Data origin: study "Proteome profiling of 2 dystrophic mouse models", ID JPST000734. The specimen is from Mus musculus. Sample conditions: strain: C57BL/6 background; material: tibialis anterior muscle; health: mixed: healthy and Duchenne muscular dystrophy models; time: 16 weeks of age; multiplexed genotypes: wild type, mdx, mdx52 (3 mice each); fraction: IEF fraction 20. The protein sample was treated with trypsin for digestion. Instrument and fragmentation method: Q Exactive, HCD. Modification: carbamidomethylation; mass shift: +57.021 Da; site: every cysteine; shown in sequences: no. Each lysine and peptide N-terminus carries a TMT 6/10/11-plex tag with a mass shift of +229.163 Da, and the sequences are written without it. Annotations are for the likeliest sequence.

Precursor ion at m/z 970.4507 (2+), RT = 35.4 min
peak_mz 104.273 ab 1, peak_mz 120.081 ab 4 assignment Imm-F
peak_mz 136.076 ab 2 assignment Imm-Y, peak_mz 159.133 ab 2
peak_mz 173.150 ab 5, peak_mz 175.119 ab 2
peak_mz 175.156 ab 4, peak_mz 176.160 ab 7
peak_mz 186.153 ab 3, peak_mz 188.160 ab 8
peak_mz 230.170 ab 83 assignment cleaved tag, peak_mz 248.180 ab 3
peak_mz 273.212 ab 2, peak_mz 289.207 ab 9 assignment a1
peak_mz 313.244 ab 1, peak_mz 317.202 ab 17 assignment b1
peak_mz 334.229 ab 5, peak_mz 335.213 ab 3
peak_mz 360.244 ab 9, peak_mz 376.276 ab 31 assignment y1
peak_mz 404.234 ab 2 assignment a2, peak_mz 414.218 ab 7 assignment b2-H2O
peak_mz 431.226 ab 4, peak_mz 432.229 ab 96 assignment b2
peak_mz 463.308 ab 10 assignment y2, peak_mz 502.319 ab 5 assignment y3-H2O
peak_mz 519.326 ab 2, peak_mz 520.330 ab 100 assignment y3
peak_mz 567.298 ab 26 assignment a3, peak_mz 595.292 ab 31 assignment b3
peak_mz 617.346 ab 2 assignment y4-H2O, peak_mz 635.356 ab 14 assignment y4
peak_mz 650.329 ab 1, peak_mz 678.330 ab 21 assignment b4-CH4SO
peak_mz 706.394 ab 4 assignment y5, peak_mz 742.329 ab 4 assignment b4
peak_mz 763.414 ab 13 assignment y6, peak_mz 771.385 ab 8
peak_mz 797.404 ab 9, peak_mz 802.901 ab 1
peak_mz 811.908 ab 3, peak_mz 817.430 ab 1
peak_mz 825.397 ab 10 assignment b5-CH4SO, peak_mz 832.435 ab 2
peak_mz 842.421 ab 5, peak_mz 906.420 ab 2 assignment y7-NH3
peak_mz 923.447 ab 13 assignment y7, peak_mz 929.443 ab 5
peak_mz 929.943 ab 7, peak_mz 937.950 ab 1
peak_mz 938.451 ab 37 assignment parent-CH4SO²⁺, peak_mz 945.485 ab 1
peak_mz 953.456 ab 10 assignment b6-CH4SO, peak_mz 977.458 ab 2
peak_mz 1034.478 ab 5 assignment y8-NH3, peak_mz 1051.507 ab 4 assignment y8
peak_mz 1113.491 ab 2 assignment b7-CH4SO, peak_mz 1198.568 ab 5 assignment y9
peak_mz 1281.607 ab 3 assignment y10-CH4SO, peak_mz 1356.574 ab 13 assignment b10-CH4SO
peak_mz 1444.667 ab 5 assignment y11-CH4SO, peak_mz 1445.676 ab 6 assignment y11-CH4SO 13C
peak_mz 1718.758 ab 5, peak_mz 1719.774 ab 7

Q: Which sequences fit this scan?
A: SDYM(ox)FQCGADGSK
Match confidence: 0.99

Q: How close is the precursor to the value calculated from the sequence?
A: The theoretical m/z is 970.4501, which gives an error of +0.6 ppm.

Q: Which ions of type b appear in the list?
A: b1, b2, b3 and b4.

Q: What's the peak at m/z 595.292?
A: m/z 595.292 is identified as b3, representing the first 3 residues (SDY), charge 1+.

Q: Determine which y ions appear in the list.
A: y1, y2, y3, y4, y5, y6, y7, y8 and y9.